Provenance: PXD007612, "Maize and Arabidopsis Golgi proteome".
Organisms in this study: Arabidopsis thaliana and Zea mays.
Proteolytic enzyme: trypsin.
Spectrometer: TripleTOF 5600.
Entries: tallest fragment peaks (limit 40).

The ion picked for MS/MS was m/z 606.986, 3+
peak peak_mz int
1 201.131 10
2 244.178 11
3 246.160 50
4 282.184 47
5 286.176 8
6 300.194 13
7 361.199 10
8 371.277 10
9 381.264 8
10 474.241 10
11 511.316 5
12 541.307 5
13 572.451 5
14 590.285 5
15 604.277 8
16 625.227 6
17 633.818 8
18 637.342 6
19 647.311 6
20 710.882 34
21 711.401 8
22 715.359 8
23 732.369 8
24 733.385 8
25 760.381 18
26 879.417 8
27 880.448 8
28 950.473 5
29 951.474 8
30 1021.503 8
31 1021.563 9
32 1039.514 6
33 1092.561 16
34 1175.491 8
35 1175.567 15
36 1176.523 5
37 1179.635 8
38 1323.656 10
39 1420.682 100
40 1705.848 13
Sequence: ISVVPGSSAAAFKQDDAR
Confidence: 99%
Molecular formula: C78H127N23O27; Monoisotopic mass: 1817.9272 Da; Bond coverage: 15 of 17; Residues whose order the peaks leave open: Q14-D15, A17-R18
Interpreted peaks: 1420.682 y14; 246.160 y2; 282.184 b3-H2O; 760.381 y15++; 1092.561 y10; 300.194 b3; 1705.848 y17; 1323.656 y13; 201.131 b2; 361.199 y3; 879.417 y7; 286.176 internal-SVV; 381.264 b4-H2O; 604.277 y5; 633.818 y12++; 715.359 y6-NH3; 732.369 y6; 1021.503 y9; 950.473 y8; 590.285 y11++